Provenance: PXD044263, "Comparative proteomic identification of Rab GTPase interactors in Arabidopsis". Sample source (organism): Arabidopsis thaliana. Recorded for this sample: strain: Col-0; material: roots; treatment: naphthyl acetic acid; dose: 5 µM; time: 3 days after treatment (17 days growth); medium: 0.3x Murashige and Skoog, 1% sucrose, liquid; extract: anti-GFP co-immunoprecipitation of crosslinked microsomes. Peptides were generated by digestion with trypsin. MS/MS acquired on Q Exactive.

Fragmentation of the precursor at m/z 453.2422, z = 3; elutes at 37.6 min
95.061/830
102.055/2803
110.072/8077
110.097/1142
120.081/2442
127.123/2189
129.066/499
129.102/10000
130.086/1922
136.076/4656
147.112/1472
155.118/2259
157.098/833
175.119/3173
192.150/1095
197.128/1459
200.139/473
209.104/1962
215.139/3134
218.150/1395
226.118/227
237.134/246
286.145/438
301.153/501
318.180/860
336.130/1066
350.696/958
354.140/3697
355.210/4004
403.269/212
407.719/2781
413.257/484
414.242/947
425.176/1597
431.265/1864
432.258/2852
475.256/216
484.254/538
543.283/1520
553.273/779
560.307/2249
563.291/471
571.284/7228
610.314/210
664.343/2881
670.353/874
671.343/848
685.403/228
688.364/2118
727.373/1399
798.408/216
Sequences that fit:
  [+26.0157]-KYIEAGVSEHAK (0.90)
Modifications: an acetaldehyde adduct on the N-terminus
Precursor neutral mass: 1356.705 Da
Annotation: 147.112 -> y1+ | 218.150 -> y2+ | 355.210 -> y3+ | 484.254 -> y4+ | 571.284 -> y5+ | 286.145 -> y5++ | 670.353 -> y6+ | 727.373 -> y7+ | 798.408 -> y8+ | 155.118 -> b1+ | 318.180 -> b2+ | 431.265 -> b3+ | 560.307 -> b4+ | 688.364 -> b6+ | 129.102 -> y1-H2O+ | 130.086 -> y1-NH3+ | 200.139 -> y2-H2O+ | 553.273 -> y5-H2O+ | 301.153 -> b2-NH3+ | 413.257 -> b3-H2O+ | 414.242 -> b3-NH3+ | 543.283 -> b4-NH3+ | 671.343 -> b6-NH3+ | 127.123 -> a1+ | 403.269 -> a3+ | 129.066 -> int. AG | 157.098 -> int. GV | 209.104 -> int. HA | 336.130 -> int. SEH-H2O | 354.140 -> int. SEH | 425.176 -> int. SEHA | 102.055 -> immonium E | 110.072 -> immonium H | 136.076 -> immonium Y